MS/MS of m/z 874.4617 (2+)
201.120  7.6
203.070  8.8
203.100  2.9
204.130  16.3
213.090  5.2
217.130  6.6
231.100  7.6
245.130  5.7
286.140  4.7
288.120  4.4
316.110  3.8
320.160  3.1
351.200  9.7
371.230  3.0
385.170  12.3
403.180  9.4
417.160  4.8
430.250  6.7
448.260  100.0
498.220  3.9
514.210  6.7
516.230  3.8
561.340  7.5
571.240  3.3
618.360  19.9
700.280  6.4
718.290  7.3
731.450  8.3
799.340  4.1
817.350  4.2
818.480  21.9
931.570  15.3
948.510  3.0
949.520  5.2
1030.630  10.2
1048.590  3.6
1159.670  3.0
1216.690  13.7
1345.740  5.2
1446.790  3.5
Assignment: SDVTEGEVISLGLPFGK
Probability correct: 99%
Other possibilities: none in contention
Monoisotopic mass: 1746.9040 Da
Precursor error: +2.8 ppm
Cleavages seen: 13 of 16
Specificity: one end was not made by the enzyme
Fragment matches: 203.07 = b2, 231.10 = int(TE), 245.13 = int(PF), 286.14 = int(GEV), 288.12 = int(TEG), 351.20 = y3, 371.23 = int(ISLG), 385.17 = b4-H2O, 403.18 = b4, 417.16 = int(TEGE), 448.26 = y4, 514.21 = b5-H2O, 561.34 = y5, 571.24 = b6-H2O, 618.36 = y6, 700.28 = b7-H2O, 718.29 = b7, 731.45 = y7, 799.34 = b8-H2O, 817.35 = b8, 818.48 = y8, 931.57 = y9, 1030.63 = y10, 1159.67 = y11, 1216.69 = y12, 1345.74 = y13, 1446.79 = y14

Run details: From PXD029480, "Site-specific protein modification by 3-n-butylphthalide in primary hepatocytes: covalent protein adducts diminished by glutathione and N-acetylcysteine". The specimen is from Rattus norvegicus. The protease used was trypsin. Instrument = Q Exactive HF-X.